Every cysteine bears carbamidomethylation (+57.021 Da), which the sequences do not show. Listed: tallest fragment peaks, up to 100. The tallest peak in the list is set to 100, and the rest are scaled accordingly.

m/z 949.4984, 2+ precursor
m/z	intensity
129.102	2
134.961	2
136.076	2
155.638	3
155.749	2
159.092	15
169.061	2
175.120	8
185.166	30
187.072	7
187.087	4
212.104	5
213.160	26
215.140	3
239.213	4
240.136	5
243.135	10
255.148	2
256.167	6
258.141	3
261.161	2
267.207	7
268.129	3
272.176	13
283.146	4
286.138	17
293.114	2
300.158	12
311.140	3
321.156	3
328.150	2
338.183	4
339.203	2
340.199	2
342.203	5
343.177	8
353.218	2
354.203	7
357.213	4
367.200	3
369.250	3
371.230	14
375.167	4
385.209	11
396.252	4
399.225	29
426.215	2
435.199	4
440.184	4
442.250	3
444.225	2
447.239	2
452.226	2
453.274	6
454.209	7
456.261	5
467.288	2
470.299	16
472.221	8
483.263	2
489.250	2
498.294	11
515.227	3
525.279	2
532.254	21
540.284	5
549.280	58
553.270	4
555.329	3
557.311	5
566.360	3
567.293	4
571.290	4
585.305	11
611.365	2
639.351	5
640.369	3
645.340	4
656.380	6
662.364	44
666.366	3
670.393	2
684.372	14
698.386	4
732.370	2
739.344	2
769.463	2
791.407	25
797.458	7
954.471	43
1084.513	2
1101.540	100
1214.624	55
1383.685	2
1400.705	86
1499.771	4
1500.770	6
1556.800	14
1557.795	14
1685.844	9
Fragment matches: y1+ 175.120 | y2+ 338.183 | y3+ 452.226 | y4+ 549.280 | y5+ 662.364 | y6+ 791.407 | y7+ 954.471 | y8+ 1101.540 | y9+ 1214.624 | y10+ 1400.705 | y11+ 1499.771 | y12+ 1556.800 | y13+ 1685.844 | b2+ 213.160 | b3+ 342.203 | b4+ 399.225 | b5+ 498.294 | b6+ 684.372 | b7+ 797.458 | y2-NH3+ 321.156 | y3-NH3+ 435.199 | y4-NH3+ 532.254 | y5-NH3+ 645.340 | y8-NH3+ 1084.513 | y10-NH3+ 1383.685 | b6-H2O+ 666.366 | a2+ 185.166 | a4+ 371.230 | a5+ 470.299 | a6+ 656.380 | a7+ 769.463 | int(EG-H2O) 169.061 | int(EG) 187.072 | int(PN) 212.104 | int(LE-CO) 215.140 | int(LE) 243.135 | int(IF) 261.161 | int(FY-CO) 283.146 | int(YE) 293.114 | int(LEG) 300.158 | int(FY) 311.140 | int(GVW) 343.177 | int(PNY) 375.167 | int(FYE) 440.184 | int(WIF) 447.239 | int(GVWI) 456.261 | int(EGVW) 472.221 | int(IFYE) 553.270 | immonium Y 136.076 | immonium W 159.092 | y11+ isotope 1500.770 | y12+ isotope 1557.795
ID: VLEGVWIFYELPNYR (0.99)
Mods: none; Monoisotopic mass: 1896.9774 Da; Precursor error: +2.5 ppm; Intensity explained: 80%; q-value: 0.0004; Order not fixed by the main ion series: V1-L2

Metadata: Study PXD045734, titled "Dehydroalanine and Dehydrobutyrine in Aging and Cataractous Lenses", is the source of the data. Sample origin: Homo sapiens. Conditions of this sample: material: lens fiber cells; extract: urea-insoluble fraction. Digestion protease: trypsin. Fragment spectra were generated by HCD and measured on Q Exactive.